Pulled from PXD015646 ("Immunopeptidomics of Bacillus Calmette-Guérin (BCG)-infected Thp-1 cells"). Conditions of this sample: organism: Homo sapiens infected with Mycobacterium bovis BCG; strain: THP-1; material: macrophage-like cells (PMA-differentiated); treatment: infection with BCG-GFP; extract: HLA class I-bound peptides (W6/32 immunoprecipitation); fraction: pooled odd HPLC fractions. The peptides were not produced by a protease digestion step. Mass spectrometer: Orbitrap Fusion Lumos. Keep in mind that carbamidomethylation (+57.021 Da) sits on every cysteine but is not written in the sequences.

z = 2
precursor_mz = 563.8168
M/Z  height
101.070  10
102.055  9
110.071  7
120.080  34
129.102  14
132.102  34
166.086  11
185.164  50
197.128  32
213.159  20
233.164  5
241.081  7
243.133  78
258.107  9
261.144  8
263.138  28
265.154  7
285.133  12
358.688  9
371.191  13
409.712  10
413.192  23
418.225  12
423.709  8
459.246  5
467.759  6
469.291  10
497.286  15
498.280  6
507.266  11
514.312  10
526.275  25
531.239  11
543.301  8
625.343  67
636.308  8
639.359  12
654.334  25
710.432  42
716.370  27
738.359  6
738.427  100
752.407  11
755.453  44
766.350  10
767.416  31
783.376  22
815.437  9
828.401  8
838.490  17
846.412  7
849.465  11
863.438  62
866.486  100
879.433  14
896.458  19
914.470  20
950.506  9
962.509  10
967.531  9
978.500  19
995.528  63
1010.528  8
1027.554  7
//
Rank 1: VLFHQLQEI [99%]
Modifications: none
Molecular formula: C53H83N13O14
Theoretical neutral mass: 1125.6182 Da
Intensity explained: 63%
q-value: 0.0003
Measured neutral mass: 1125.619 Da
Stretches of unproven order: F3-H4
Fragment assignments: 101.07 (immonium Q), 102.06 (immonium E), 110.07 (immonium H), 120.08 (immonium F), 132.10 (y1), 185.16 (a2), 213.16 (b2), 243.13 (y2-H2O), 258.11 (internal-QE), 261.14 (y2), 285.13 (internal-FH), 371.19 (y3-H2O), 413.19 (internal-FHQ), 469.29 (a4), 497.29 (b4), 507.27 (internal-HQLQ), 526.28 (internal-LFHQ), 625.34 (b5), 710.43 (a6), 738.43 (b6), 838.49 (a7), 849.47 (b7-NH3), 866.49 (b7), 896.46 (y7-H2O), 914.47 (y7), 967.53 (a8), 978.50 (b8-NH3), 995.53 (b8), 1010.53 (y8-NH3), 1027.55 (y8)